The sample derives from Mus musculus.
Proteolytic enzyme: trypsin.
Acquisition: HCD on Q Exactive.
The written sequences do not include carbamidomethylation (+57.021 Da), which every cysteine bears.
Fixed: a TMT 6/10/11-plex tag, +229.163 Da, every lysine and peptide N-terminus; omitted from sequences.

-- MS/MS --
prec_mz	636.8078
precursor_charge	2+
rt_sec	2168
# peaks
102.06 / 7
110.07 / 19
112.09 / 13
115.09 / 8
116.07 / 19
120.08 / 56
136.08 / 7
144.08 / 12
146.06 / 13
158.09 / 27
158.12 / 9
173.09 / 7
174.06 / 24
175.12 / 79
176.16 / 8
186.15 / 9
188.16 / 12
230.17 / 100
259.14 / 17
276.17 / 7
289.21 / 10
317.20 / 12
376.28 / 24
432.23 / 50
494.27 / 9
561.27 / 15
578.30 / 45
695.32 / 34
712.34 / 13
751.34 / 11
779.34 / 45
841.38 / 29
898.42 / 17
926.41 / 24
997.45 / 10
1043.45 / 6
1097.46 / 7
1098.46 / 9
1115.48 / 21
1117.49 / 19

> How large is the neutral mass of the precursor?
The expression (m/z − 1.00728) × 2 evaluates to 1271.601 Da.

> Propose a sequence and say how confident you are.
SDEW(+31.99)FATR
Probability correct: 0.90

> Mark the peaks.
102.06 is immonium E, 112.09 is immonium R-NH3, 120.08 is immonium F, 158.09 is y1-NH3, 173.09 is int AT, 175.12 is y1, 230.17 is intact tag, 259.14 is y2-NH3, 276.17 is y2, 289.21 is a1, 317.20 is b1, 432.23 is b2, 494.27 is y4, 561.27 is b3, 695.32 is y5-NH3, 712.34 is y5, 751.34 is a4, 779.34 is b4, 841.38 is y6, 898.42 is a5, 926.41 is b5, 997.45 is b6

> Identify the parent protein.
Glyoxalase domain-containing protein 4 (Glod4, Q9CPV4), residues 284 to 291.

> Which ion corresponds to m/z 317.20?
At m/z 317.20 the ion is b1, which denotes the first residue (S), charge 1+.

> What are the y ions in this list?
y1, y2, y4, y5 and y6.

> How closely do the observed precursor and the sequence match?
Expected m/z 636.8065; deviation +2.0 ppm.